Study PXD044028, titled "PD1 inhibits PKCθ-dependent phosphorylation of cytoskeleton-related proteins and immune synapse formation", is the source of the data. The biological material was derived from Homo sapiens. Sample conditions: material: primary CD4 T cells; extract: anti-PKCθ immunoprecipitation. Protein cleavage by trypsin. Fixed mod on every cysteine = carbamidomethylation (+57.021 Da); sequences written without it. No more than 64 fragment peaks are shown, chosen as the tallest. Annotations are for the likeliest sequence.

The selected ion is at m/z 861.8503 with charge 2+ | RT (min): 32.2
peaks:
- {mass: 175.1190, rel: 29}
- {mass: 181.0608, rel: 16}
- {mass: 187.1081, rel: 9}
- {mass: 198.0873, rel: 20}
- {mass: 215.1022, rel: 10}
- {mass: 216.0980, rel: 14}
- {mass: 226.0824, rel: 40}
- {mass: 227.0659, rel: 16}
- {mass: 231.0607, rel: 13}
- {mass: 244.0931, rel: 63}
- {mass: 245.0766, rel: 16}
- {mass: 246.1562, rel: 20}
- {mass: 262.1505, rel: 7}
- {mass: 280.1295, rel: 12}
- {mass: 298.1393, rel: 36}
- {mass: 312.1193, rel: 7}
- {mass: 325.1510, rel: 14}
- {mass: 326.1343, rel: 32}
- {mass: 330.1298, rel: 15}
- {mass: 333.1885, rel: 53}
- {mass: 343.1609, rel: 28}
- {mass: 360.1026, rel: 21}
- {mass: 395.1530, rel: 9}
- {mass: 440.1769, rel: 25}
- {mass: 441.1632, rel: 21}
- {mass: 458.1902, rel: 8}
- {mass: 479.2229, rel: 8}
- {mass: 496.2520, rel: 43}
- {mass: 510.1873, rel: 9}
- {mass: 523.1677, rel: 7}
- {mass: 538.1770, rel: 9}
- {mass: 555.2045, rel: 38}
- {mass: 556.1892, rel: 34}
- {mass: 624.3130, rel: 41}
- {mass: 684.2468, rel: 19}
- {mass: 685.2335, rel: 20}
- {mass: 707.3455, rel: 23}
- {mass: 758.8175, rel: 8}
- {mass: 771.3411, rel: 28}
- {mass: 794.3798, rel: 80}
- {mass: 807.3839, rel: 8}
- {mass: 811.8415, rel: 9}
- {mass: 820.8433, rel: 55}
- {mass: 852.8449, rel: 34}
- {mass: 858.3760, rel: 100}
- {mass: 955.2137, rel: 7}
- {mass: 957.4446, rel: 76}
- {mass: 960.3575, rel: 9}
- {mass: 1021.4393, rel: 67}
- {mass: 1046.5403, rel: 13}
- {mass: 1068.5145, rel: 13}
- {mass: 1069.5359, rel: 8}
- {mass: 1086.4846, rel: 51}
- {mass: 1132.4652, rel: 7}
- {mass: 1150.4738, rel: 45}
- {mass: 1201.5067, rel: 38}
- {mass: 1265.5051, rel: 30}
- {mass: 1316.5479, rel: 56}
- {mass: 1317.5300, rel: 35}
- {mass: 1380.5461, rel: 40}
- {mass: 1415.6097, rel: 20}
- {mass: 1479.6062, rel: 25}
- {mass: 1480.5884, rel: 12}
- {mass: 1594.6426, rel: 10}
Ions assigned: 175.1190 [y1], 246.1562 [y2], 333.1885 [y3], 496.2520 [y4], 624.3130 [y5], 771.3411 [y6], 858.3760 [y7], 1021.4393 [y8], 1150.4738 [y9], 1265.5051 [y10], 1380.5461 [y11], 1479.6062 [y12], 1594.6426 [y13], 244.0931 [b2], 343.1609 [b3], 458.1902 [b4], 479.2229 [y4-NH3], 707.3455 [y6-CH4SO], 794.3798 [y7-CH4SO], 957.4446 [y8-CH4SO], 1086.4846 [y9-CH4SO], 1132.4652 [y9-H2O], 1201.5067 [y10-CH4SO], 1316.5479 [y11-CH4SO], 1415.6097 [y12-CH4SO], 226.0824 [b2-H2O], 227.0659 [b2-NH3], 325.1510 [b3-H2O], 326.1343 [b3-NH3], 440.1769 [b4-H2O], 441.1632 [b4-NH3], 555.2045 [b5-H2O], 556.1892 [b5-NH3], 684.2468 [b6-H2O], 685.2335 [b6-NH3], 216.0980 [a2], 852.8449 [precursor-H2O++], 187.1081 [internal DV-CO], 215.1022 [internal DV], 231.0607 [internal DD], 245.0766 [internal DE], 330.1298 [internal DVD], 360.1026 [internal DDE], 523.1677 [internal DDEY]
Candidate peptides:
1. QDVDDEYSM[Oxidation]QYSAR	99%
Theoretical neutral mass: 1721.6839 Da; Error: +1.2 ppm; Cleavages seen: 13 of 13; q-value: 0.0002; From protein: SWI/SNF-related matrix-associated actin-dependent regulator of chromatin subfamily A member 2 (SMARCA2, P51531); Stretches of unproven order: none